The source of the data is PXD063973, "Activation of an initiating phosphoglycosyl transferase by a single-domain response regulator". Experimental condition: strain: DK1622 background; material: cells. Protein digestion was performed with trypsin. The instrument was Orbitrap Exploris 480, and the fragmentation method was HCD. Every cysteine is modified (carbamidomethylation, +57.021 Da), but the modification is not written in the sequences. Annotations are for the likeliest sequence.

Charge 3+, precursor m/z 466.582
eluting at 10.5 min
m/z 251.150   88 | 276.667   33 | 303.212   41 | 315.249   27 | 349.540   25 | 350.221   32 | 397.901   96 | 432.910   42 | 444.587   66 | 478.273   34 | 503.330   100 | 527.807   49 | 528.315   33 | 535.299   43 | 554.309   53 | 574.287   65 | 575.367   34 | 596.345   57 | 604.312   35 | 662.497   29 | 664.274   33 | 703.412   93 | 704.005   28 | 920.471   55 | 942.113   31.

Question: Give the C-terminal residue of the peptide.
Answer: Arginine, R.

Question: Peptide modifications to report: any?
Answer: None to report.

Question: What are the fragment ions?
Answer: y2 +KR 303.21, y4 +SL 503.33, y6 +EA 703.41, y8 +GC 920.47, y10²⁺ +VQ 574.29, b2 +HI 251.15, b3 +V 350.22, b4 +Q 478.27, b5 +G 535.30

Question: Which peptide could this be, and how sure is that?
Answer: {"HIVQGCEASLKR": 0.99}

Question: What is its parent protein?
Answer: Oxidoreductase, aldo/keto reductase family (MXAN_4003, Q1D590), residues 104 to 115.